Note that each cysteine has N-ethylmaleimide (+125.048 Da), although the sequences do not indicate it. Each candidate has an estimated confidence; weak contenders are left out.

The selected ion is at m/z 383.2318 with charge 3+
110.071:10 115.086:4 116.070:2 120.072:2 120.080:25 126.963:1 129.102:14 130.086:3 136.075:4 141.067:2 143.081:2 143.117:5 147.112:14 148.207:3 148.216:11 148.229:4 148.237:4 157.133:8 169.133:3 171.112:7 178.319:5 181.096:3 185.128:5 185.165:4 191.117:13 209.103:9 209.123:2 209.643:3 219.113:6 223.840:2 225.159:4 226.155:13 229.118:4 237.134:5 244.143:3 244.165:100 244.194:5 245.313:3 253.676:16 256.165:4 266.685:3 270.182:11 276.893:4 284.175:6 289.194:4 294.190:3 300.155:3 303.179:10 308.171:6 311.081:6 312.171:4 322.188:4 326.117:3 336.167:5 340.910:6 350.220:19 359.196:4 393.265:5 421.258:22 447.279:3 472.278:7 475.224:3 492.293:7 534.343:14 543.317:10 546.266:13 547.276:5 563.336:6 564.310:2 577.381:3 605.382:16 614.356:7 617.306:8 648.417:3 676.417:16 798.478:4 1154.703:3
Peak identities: y1 +K (147.112), y2 +P (244.165), y3 +D (359.196), y4 +L (472.278), y5 +A (543.317), y6 +A (614.356), y8 +AI (798.478), b3 +LVH (350.220), b4 +A (421.258), b5 +I (534.343), b6 +A (605.382), b7 +A (676.417), y1-H2O (129.102), y1-NH3 (130.086), y2-H2O (226.155), b6-H2O^2+ (294.190), b10-H2O^2+ (492.293), a2 (185.165), a4 (393.265), a6 (577.381), int AA-CO (115.086), int AA (143.081), int AI-CO (157.133), int AI (185.128), int HA (209.103), int LD (229.118), int VH (237.134), int AIA (256.165), int ALD (300.155), int VHA (308.171), int HAI (322.188), immonium H (110.071)
What it could be:
#1 LVHAIAALDPK	99%
Theoretical neutral mass: 1146.6761 Da
Error: -2.2 ppm
Share of listed intensity explained: 59%
Backbone bonds with an ion: 8 of 10
Precursor neutral mass: 1146.674 Da
Residues whose order the peaks leave open: L1-H3

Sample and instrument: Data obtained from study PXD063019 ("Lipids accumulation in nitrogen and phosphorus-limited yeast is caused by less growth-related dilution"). Organisms in this study: Yarrowia lipolytica and Rhodotorula toruloides. Sample details: strain: IFO0880; material: cells; method: label-free data-dependent acquisition, Orbitrap Fusion Lumos. The protein sample was treated with trypsin for digestion. Dissociation method: HCD.